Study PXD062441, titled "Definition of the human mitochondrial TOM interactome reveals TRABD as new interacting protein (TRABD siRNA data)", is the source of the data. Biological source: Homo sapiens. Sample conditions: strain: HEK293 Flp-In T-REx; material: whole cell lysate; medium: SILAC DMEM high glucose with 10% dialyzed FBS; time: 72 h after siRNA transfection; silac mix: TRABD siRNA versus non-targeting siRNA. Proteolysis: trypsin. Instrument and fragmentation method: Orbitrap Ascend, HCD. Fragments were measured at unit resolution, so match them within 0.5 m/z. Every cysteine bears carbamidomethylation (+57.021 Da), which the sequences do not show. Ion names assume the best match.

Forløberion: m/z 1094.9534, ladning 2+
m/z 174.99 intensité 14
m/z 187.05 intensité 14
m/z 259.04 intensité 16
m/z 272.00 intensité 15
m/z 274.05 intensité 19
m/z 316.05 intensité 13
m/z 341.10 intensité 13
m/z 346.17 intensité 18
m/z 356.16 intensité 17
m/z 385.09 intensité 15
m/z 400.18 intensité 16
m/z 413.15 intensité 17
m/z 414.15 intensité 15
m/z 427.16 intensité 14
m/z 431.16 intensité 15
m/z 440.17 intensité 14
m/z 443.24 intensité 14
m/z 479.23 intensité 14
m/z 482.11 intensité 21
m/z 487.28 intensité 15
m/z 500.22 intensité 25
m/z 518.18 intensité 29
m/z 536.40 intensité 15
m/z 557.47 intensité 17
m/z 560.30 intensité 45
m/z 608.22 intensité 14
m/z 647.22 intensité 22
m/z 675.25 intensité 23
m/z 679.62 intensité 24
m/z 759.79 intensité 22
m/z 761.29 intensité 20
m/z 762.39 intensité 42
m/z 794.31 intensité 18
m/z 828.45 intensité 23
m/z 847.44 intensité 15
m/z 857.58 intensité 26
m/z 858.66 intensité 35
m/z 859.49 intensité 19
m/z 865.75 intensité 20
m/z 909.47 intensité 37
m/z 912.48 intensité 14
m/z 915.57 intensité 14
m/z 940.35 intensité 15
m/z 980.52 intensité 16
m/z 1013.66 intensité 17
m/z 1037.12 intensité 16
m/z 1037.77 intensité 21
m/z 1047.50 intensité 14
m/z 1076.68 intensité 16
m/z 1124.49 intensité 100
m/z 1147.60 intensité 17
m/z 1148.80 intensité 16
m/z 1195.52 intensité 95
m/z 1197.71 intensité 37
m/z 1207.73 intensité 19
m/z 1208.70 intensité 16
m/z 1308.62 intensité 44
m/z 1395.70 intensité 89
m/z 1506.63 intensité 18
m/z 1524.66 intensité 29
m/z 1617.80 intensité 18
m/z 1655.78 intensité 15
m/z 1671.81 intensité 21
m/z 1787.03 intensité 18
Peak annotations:
mz,ion
400.18,y4+
560.30,y5+
675.25,y6+
762.39,y7+
909.47,y8+
1124.49,y10+
1195.52,y11+
1308.62,y12+
1395.70,y13+
1524.66,y14+
1671.81,y15+
274.05,b3+
518.18,b5+
794.31,b7+
385.09,b4-H2O+
500.22,b5-H2O+
647.22,b6-H2O+
1047.50,b10-H2O+
Shortlist:
1. SGEEDFESLASQFSDCSSAK[+8.0142], 99%
Molecular formula: C83[13C]6H133N21[15N]2O39S; Monoisotopic mass: 2187.8994 Da; Cleavages seen: 12 of 19; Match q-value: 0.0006; Source protein: Peptidyl-prolyl cis-trans isomerase NIMA-interacting 1 (PIN1, Q13526); Organism: Homo sapiens